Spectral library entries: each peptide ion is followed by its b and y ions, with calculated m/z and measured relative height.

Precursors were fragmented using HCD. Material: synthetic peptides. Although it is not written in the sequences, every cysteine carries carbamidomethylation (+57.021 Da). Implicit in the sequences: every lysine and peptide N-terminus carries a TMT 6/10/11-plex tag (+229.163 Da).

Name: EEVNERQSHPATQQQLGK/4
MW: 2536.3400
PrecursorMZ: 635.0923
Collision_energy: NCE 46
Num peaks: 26
359.213 12 b1
376.276 19 y1
433.297 100 y2
446.892 3 b9³⁺
479.242 2 b10³⁺
488.255 17 b2
493.759 14 b6²⁺
502.921 3 b11³⁺
546.381 46 y3
557.788 8 b7²⁺
579.290 4 b13³⁺
587.324 28 b3
601.304 29 b8²⁺
669.834 92 b9²⁺
674.440 14 y4
701.367 9 b4
702.357 3 b16³⁺
718.360 6 b10²⁺
753.879 10 b11²⁺
802.498 4 y5
804.402 3 b12²⁺
830.409 7 b5
868.432 4 b13²⁺
986.510 3 b6
1201.601 3 b8
1338.660 2 b9

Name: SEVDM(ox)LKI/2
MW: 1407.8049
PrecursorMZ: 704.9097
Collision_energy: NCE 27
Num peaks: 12
317.202 15 b1
446.245 25 b2
489.360 13 y2
545.313 18 b3
602.444 7 y3
639.362 86 b7²⁺
660.340 100 b4
749.479 62 y4
807.376 4 b5
864.506 13 y5
963.575 10 y6
1092.617 7 y7

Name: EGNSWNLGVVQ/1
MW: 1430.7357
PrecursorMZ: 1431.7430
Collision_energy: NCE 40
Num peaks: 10
147.076 9 y1
246.145 5 y2
359.213 66 b1
416.234 40 b2
530.277 100 b3
617.309 88 b4
803.389 32 b5
917.431 80 b6
1030.516 16 b7
1087.537 16 b8

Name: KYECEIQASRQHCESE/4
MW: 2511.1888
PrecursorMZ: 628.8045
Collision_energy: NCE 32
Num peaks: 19
148.060 25 y1
235.092 22 y2
294.218 4 b1²⁺
364.135 3 y3
440.271 10 b3²⁺
520.286 13 b4²⁺
524.166 8 y4
575.312 13 b10³⁺
584.807 53 b5²⁺
617.998 22 b11³⁺
641.349 23 b6²⁺
661.225 3 y5
663.684 100 b12³⁺
672.802 4 y11²⁺
705.379 11 b7²⁺
717.028 22 b13³⁺
740.897 4 b8²⁺
760.042 34 b14³⁺
789.052 8 b15³⁺

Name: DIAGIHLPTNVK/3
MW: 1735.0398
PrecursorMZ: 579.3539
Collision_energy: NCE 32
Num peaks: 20
345.197 1 b1
376.276 11 y1
394.247 23 y5²⁺
418.745 100 b6²⁺
450.789 6 y6²⁺
475.287 18 b7²⁺
475.344 3 y2
519.319 1 y7²⁺
529.318 1 b3
574.337 1 b9²⁺
586.340 9 b4
589.387 9 y3
631.359 1 b10²⁺
680.893 1 b11²⁺
690.435 7 y4
699.424 39 b5
787.488 60 y5
836.483 11 b6
900.572 4 y6
949.567 5 b7